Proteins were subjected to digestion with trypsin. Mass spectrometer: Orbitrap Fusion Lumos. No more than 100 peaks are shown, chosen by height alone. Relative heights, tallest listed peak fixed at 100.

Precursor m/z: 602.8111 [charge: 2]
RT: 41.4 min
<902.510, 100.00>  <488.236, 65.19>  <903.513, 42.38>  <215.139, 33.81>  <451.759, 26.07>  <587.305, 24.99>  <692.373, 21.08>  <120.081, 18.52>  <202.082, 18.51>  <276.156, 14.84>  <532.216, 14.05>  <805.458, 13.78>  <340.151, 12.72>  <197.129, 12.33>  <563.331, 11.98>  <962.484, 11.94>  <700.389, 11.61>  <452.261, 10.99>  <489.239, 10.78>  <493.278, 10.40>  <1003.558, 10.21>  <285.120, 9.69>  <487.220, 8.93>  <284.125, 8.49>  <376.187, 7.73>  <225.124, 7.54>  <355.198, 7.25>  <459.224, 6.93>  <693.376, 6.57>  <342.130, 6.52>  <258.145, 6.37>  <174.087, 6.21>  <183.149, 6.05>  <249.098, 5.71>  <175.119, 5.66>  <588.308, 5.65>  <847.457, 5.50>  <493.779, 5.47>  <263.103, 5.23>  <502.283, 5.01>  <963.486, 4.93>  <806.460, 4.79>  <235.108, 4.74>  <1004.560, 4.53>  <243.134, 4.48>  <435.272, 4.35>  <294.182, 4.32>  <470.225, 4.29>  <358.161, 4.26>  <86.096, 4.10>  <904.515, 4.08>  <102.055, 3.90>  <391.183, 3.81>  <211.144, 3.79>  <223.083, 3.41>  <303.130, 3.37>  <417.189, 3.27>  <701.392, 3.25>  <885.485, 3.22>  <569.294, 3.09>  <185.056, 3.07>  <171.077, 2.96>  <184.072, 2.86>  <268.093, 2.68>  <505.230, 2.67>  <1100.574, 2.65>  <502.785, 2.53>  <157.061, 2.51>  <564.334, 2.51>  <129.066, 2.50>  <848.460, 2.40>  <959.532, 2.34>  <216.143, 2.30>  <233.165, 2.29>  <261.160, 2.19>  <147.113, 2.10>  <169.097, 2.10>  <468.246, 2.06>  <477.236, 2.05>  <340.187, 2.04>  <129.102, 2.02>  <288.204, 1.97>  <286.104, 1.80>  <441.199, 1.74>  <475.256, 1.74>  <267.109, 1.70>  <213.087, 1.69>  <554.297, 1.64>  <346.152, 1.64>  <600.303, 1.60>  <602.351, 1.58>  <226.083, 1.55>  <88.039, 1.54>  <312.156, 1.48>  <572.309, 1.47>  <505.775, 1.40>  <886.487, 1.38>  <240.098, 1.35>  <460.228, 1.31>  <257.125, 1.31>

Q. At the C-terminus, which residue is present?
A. Lysine [K].

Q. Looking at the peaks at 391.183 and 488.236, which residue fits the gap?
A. The distance between the peaks is 97.053, which fits the residue mass of proline (P), 97.053.

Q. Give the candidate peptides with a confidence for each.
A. EIDFIVPDEK - almost certain, 99%

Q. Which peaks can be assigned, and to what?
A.
y1	147.113
y2	276.156
y3	391.183
y4	488.236
y5	587.305
y6	700.389
y7	847.457
y8	962.484
b2	243.134
b3	358.161
b4	505.230
y1-H2O	129.102
y2-H2O	258.145
y4-H2O	470.225
y5-H2O	569.294
b2-H2O	225.124
b3-H2O	340.151
b4-H2O	487.220
b5-H2O	600.303
a1	102.055
a2	215.139
a4	477.236
VPD internal	312.156
PDE internal	342.130
IDF internal	376.187
VPDE internal	441.199
DFIV internal	475.256
immonium L/I	86.096
immonium D	88.039
immonium F	120.081
a2 isotope	216.143
y4 isotope	489.239
y5 isotope	588.308
y6 isotope	701.392
y7 isotope	848.460
y8 isotope	963.486
Likely co-fragmented peptide: NSTPLEQFLR, 2+, precursor 602.82. Ions: y1 175.119, b2 202.082, y2 288.204, b3 303.130, y3 435.272, y4 563.331, y5 692.373, y6 805.458, y7 902.510, y8 1003.558